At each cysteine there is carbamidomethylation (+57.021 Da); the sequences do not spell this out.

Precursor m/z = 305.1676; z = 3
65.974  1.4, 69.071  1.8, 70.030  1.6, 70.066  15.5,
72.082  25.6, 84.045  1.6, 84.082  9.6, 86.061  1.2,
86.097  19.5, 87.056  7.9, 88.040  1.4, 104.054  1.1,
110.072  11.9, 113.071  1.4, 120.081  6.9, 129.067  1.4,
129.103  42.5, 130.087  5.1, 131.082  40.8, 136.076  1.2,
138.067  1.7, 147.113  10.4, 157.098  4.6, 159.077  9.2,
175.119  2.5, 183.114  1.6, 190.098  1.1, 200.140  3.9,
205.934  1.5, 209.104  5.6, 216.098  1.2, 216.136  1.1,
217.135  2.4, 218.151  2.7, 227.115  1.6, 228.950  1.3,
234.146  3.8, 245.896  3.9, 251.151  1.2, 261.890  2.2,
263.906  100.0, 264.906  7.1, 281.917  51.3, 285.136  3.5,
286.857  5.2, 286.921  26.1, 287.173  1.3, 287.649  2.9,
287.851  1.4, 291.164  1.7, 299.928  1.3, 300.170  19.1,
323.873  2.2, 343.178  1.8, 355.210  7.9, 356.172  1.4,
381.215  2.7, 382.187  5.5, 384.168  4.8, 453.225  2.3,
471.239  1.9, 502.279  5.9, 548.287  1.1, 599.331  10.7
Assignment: SAGVPFHAK
Confidence: 99%
PTMs: none; Calculated mass: 912.4818 Da; Bond coverage: 7 of 8; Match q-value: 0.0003; Protein: Negative elongation factor A (NELFA, Q9H3P2); Location: 192-200; Taxon: Homo sapiens; Measured neutral mass: 912.481 Da
Ion assignments: y1+ at 147.113 | y2+ at 218.151 | y3+ at 355.210 | y4+ at 502.279 | y5+ at 599.331 | y5++ at 300.170 | b2+ at 159.077 | b3+ at 216.098 | y1-H2O+ at 129.103 | y1-NH3+ at 130.087 | y2-H2O+ at 200.140 | a2+ at 131.082 | int. FHA at 356.172 | int. PFH at 382.187 | int. PFHA at 453.225 | immonium P at 70.066 | immonium V at 72.082 | immonium K-NH3 at 84.082 | immonium H at 110.072 | immonium F at 120.081

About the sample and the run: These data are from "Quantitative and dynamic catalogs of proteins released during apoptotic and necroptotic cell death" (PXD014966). Species: Homo sapiens. The study maps proteins released by human myeloid cells undergoing TNF-induced apoptosis or necroptosis using label-free proteomics in time-course experiments. These runs are total proteomes of cells treated with vehicle, a caspase inhibitor, or TNF plus a SMAC mimetic for 1 to 7 hours. Experimental condition: time: 1 h; method: label-free. For digestion, trypsin was used. Ion dissociation was performed by HCD.